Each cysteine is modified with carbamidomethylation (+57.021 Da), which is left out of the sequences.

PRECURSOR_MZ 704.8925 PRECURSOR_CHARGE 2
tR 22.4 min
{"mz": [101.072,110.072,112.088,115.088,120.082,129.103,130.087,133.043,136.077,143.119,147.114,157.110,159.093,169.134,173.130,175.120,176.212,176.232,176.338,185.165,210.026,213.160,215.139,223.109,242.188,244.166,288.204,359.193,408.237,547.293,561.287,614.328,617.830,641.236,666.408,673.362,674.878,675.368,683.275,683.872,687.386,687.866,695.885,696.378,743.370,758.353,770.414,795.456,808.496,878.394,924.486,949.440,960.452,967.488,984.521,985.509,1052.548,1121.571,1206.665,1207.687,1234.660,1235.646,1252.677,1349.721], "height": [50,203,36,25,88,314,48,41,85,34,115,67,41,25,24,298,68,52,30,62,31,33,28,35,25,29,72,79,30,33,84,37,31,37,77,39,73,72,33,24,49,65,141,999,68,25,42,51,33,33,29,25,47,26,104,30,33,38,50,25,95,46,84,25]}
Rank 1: RSIQEELQHLR (high, 99%)
Explained intensity: 58%
Backbone bonds with an ion: 8 of 10
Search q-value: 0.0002
From protein: Plectin (PLEC, A0A9L0RSR0)
Position in protein: 1646-1656
Measured neutral mass: 1407.770 Da
Order taken from the database: S2-I3, L7-Q8
Interpreted peaks:
101.072	imm(Q)
110.072	imm(H)
112.088	imm(R-NH3)
157.110	y1-H2O
175.120	y1
288.204	y2
408.237	y3-NH3
561.287	b9++
614.328	b5
617.830	b10++
666.408	y5
695.885	p-H2O++
696.378	p-NH3++
743.370	b6
795.456	y6
924.486	y7
967.488	b8-NH3
984.521	b8
1052.548	y8
1121.571	b9
1206.665	a10
1234.660	b10
1235.646	y10-NH3
1252.677	y10

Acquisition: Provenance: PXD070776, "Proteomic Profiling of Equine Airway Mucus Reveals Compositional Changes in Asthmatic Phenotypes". Biological source: Equus caballus. Recorded for this sample: material: airway mucus from bronchoalveolar lavage fluid; extract: Alcian Blue precipitated mucus pellet, FASP tryptic digest. Protein cleavage by trypsin. Fragment spectra were generated by HCD and measured on Q Exactive HF.